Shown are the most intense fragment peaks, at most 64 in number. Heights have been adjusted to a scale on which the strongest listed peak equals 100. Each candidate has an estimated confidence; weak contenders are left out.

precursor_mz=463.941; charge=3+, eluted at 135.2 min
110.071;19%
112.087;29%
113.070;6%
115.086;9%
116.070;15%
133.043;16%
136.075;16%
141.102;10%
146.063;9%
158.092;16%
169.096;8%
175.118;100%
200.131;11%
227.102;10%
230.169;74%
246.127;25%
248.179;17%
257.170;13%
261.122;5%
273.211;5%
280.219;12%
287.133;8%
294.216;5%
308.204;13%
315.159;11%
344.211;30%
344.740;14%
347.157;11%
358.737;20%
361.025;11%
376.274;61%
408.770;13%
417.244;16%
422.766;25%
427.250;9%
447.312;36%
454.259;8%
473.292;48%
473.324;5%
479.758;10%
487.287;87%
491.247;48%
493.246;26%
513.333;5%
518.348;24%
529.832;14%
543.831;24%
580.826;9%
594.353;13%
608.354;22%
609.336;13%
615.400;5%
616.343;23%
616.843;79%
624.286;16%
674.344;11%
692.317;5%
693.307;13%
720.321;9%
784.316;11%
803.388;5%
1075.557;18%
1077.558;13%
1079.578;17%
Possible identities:
#1 (+229.16)-K(+229.16)EQELER (0.60)
#2 (+229.16)-K(+229.16)EQEIER (0.35)
Marked peaks (best match): 112.087 [imm. R-17]; 158.092 [y1-17]; 175.118 [y1]; 230.169 [whole tag]; 287.133 [y2-17]; 294.216 [b1^2]; 358.737 [b2^2]; 417.244 [y3]; 422.766 [b3^2]; 487.287 [b4^2]; 543.831 [b5^2]; 608.354 [b6^2]; 674.344 [y5]; 803.388 [y6]

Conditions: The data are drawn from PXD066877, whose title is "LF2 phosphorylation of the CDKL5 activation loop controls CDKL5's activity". Derived from Chlamydomonas reinhardtii. Recorded for this sample: method: TMT 6-plex, Q Exactive Plus. Enzyme: trypsin. For these spectra the fragmentation method was HCD.